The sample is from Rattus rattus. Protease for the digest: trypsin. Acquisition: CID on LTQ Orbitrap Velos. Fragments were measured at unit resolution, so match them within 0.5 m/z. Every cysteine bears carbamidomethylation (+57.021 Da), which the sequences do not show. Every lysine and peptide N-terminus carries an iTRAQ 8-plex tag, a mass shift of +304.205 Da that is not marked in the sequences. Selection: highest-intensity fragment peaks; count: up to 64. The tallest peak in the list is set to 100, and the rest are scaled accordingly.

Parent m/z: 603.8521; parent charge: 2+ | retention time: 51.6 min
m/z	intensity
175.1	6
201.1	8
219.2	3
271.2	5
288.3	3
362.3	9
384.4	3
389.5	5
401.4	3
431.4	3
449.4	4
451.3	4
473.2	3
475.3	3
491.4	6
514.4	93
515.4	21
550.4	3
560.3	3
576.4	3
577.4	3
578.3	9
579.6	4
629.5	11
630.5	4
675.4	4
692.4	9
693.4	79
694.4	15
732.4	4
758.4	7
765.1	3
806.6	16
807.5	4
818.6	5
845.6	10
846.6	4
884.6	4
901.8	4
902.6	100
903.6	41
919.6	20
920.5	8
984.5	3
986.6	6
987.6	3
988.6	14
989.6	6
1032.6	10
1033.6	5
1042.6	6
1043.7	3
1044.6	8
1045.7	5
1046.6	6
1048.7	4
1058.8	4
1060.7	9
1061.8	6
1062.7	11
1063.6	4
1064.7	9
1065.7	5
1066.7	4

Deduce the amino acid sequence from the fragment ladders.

At charge 2+, a precursor m/z of 603.8521 gives a neutral mass of 1205.690 Da.

y series | from C-terminus | start H2O + H+ (19.018):
y1 175.1: +156.1 = R
y2 288.3: +113.2 = L/I
y3 401.4: +113.1 = L/I
y4 514.4: +113.0 = L/I
y5 629.5: +115.1 = D
y7 845.6: +216.1 = possibly D + T, or E + S (order not shown)
Remaining mass between the last y ion and MH+: 361.1 = G with the terminal +304.21

b ladder (N-terminus first), start = proton (1.007):
b1 362.3: +361.3 = G with the terminal +304.21
b2 449.4: +87.1 = S
b3 578.3: +128.9 = E
b4 693.4: +115.1 = D
b5 806.6: +113.2 = L/I
b6 919.6: +113.0 = L/I
b7 1032.6: +113.0 = L/I
Going from the last b ion to the whole peptide (MH+ minus water): 156.1 = R

It matches GSEDLLLR, which is 1205.692 Da by calculation. Caveat: nothing in these steps tells L from I.

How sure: firm, 99%
Peak labels: 514.4 y4, 693.4 b4, 515.4 y4 isotope, 919.6 b6, 806.6 b5, 694.4 b4 isotope, 629.5 y5, 845.6 y7, 1032.6 b7, 578.3 b3, 362.3 b1, 920.5 b6 isotope, 175.1 y1, 1033.6 b7 isotope, 271.2 y2-NH3, 846.6 y7 isotope, 630.5 y5 isotope, 807.5 b5 isotope, 449.4 b2, 675.4 b4-H2O, 560.3 b3-H2O, 550.4 a3, 431.4 b2-H2O, 384.4 y3-NH3, 288.3 y2, 401.4 y3